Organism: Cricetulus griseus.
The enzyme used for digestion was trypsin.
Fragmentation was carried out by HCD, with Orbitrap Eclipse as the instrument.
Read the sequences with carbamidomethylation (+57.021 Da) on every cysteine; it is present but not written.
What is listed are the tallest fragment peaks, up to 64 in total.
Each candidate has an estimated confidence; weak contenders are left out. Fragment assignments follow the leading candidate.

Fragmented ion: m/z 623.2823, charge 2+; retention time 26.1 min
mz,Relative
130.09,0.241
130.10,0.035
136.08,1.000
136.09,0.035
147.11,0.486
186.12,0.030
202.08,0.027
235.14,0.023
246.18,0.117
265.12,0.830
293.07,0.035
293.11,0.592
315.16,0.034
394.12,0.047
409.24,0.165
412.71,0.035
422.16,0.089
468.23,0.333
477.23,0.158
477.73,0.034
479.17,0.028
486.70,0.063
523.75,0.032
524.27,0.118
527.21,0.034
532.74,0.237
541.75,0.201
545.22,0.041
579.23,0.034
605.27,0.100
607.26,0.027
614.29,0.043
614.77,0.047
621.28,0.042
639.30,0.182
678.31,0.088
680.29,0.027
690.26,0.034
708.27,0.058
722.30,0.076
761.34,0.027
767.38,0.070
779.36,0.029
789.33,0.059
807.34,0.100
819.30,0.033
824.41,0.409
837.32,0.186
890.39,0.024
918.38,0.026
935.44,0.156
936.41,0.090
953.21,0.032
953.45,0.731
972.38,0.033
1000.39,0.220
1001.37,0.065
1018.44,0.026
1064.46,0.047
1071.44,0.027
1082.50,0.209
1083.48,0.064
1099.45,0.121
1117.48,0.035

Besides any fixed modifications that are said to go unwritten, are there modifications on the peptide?
No modification to report.

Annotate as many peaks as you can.
| m/z | ion |
|---|---|
| 147.11 | y1 +K |
| 246.18 | y2 +V |
| 409.24 | y3 +Y |
| 524.27 | y4 +D |
| 639.30 | y5 +D |
| 824.41 | y7 +GK |
| 412.71 | y7(2+) |
| 953.45 | y8 +E |
| 477.23 | y8(2+) |
| 1082.50 | y9 +E |
| 541.75 | y9(2+) |
| 293.11 | b2 +YE |
| 422.16 | b3 +E |
| 722.30 | b6 +GKD |
| 837.32 | b7 +D |
| 1000.39 | b8 +Y |
| 1099.45 | b9 +V |
| 130.09 | y1-17 |
| 935.44 | y8-18 |
| 468.23 | y8-18(2+) |
| 532.74 | y9-18(2+) |
| 265.12 | a2 |
| 614.77 | parent-17(2+) |
| 186.12 | int GK |
| 315.16 | int EGK |
| 136.08 | imm. Y |

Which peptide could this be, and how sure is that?
YEEGKDDYVK - high